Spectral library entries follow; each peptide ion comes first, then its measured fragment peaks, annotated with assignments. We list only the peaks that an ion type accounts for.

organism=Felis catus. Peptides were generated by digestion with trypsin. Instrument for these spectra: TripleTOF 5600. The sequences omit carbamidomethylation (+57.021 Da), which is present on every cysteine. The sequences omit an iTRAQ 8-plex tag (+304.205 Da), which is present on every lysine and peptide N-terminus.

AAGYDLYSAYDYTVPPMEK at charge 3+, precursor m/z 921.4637
136.076,0.47 = imm. Y
279.099,0.10 = int(YD)
350.133,0.05 = int(AYD)
376.247,0.19 = b1
404.727,0.04 = y4^2+
447.291,0.09 = b2
451.319,0.18 = y1
455.194,0.05 = int(PPME)
504.313,0.09 = b3
580.356,0.08 = y2
667.373,0.07 = b4
711.389,0.07 = y3
782.398,0.55 = b5
808.462,0.09 = y4
895.480,0.36 = b6
905.506,1.00 = y5
1058.550,0.15 = b7
1127.566,0.08 = b8-H2O
1145.568,0.04 = b8
1198.614,0.12 = b9-H2O
1494.720,0.09 = b11
Probability correct: 0.99

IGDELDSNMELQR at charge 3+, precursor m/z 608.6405
158.094,0.11 = y1-NH3
173.057,0.09 = int(GD)
175.121,0.67 = y1
202.083,0.09 = int(SN)
229.119,0.08 = int(LD)
261.092,0.08 = int(ME)
286.153,0.19 = y2-NH3
303.182,0.16 = y2
305.211,0.27 = whole tag
390.301,0.11 = a1
399.237,0.09 = y3-NH3
416.262,0.47 = y3
418.296,0.76 = b1
475.318,0.18 = b2
545.305,0.46 = y4
590.342,1.00 = b3
676.343,0.37 = y5
691.393,0.17 = a4
719.385,0.88 = b4
773.365,0.09 = y6-NH3
790.377,0.14 = y6
860.388,0.09 = y7-NH3
877.413,0.30 = y7
947.487,0.08 = b6
975.433,0.12 = y8-NH3
992.453,0.31 = y8
Probability correct: 0.99

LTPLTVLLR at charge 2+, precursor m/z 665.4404
175.120,0.21 = y1
288.203,0.08 = y2
305.211,0.30 = whole tag
418.294,1.00 = b1
519.339,0.07 = b2
811.527,0.17 = y7
812.515,0.09 = b5-H2O
912.595,0.18 = y8
Probability correct: 0.98

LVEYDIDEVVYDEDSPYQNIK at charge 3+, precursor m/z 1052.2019
136.077,0.38 = imm. Y
305.209,0.38 = whole tag
389.178,0.18 = int(PYQ)
390.297,0.14 = a1
418.297,0.78 = b1
451.313,1.00 = y1
503.225,0.11 = int(PYQN)
517.374,0.23 = b2
564.388,0.22 = y2
646.401,0.34 = b3
678.435,0.18 = y3
806.487,0.12 = y4
809.462,0.14 = b4
924.508,0.52 = b5
1037.568,0.20 = b6
1066.619,0.20 = y6
1152.609,0.41 = b7
1153.627,0.18 = y7
1281.638,0.11 = b8
1380.679,0.25 = y9-NH3
1380.723,0.11 = b9
1479.780,0.17 = b10
Probability correct: 0.99